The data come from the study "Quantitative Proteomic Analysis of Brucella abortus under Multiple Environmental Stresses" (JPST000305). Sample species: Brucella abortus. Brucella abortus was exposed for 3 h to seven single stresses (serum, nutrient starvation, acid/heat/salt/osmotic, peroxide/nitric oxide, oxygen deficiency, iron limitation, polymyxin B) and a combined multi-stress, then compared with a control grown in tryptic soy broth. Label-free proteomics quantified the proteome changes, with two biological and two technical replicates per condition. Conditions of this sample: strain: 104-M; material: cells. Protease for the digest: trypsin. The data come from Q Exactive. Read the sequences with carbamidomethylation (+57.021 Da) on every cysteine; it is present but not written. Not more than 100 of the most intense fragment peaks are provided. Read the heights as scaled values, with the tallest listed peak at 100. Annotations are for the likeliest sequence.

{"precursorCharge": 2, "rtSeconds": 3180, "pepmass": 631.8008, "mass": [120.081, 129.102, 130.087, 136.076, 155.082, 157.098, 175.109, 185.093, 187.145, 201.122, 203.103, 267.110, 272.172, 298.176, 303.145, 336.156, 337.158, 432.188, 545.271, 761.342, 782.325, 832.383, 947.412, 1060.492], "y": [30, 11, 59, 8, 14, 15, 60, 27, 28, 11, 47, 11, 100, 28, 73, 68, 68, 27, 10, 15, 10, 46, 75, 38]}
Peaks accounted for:
ion	m/z
imm. F	120.08
a2	175.11
b2-18	185.09
b2	203.10
int. EH	267.11
b3-18	298.18
y2	303.15
y3	432.19
y4	545.27
y6	761.34
y7	832.38
y8	947.41
y9	1060.49
ID: TTIDASEIEHF (firm)
Bonds covered: 7 of 10
Taxon: Brucella abortus
Termini: one end was not made by the enzyme
Order not shown by the fragments: S6-E7, H10-F11